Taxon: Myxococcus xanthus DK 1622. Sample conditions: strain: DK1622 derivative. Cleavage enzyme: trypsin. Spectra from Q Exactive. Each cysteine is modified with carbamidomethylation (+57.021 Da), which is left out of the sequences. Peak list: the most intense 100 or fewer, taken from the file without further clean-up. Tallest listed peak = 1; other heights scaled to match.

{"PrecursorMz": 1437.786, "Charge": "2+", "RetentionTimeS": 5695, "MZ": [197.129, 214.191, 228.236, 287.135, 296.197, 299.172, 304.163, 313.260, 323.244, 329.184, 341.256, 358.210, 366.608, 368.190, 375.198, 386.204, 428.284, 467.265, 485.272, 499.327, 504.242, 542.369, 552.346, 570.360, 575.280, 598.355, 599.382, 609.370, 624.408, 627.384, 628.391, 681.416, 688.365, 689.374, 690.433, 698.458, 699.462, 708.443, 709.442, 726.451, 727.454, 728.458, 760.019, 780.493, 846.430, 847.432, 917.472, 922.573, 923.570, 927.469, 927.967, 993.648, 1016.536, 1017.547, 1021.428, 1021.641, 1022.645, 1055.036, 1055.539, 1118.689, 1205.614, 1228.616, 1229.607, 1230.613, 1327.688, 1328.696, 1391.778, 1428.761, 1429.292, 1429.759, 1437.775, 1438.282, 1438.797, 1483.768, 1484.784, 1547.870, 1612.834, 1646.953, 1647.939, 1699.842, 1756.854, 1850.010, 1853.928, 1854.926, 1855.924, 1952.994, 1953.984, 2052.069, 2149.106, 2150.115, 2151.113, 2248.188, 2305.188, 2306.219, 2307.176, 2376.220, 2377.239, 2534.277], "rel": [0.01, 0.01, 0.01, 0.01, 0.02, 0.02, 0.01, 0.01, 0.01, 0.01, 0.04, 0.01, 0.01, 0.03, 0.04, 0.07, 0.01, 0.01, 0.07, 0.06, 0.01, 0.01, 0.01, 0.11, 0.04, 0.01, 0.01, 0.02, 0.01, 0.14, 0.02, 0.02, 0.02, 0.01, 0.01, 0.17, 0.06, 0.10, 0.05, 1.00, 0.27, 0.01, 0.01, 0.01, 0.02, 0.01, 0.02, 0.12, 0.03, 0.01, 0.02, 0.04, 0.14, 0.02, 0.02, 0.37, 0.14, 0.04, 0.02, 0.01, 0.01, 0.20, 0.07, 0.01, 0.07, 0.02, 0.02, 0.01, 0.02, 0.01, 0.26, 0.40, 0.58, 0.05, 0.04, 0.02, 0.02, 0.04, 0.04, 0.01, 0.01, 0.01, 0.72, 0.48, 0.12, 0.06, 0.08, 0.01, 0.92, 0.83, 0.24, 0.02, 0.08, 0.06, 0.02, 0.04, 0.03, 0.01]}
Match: KLVSAAGVPVVPGSEGVVPDVASALAEAER [99%]
Formula: C126H212N34O42
Bonds covered: 23 of 29
Precursor neutral mass: 2873.557 Da
Interpreted peaks:
197.129,int. VP
214.191,a2
287.135,y2-NH3
296.197,int. VPV
299.172,int. AAGV
304.163,y2
313.260,a3
323.244,b3-H2O
329.184,int. VSAA
341.256,b3
375.198,y3
428.284,b4
499.327,b5
504.242,y4
542.369,a6
552.346,b6-H2O
570.360,b6
575.280,y5
609.370,b7-H2O
627.384,b7
628.391,b7 isotope
688.365,y6
689.374,y6 isotope
698.458,a8
699.462,a8 isotope
708.443,b8-H2O
709.442,b8-H2O isotope
726.451,b8
727.454,b8 isotope
728.458,b8 2nd isotope
846.430,y8
847.432,y8 isotope
917.472,y9
922.573,b10
923.570,b10 isotope
927.469,y19++
927.967,y19++ isotope
993.648,a11
1016.536,y10
1017.547,y10 isotope
1021.641,b11
1022.645,b11 isotope
1118.689,b12
1228.616,y12
1327.688,y13
1328.696,y13 isotope
1391.778,b15
1428.761,prec-H2O++
1429.292,prec-NH3++
1437.775,prec++
1438.282,prec++ isotope
1483.768,y15
1484.784,y15 isotope
1547.870,b17
1612.834,y16
1646.953,b18
1699.842,y17
1756.854,y18
1853.928,y19
1854.926,y19 isotope
1855.924,y19 2nd isotope
1952.994,y20
1953.984,y20 isotope
2052.069,y21
2149.106,y22
2150.115,y22 isotope
2151.113,y22 2nd isotope
2248.188,y23
2305.188,y24
2376.220,y25
2377.239,y25 isotope
2534.277,y27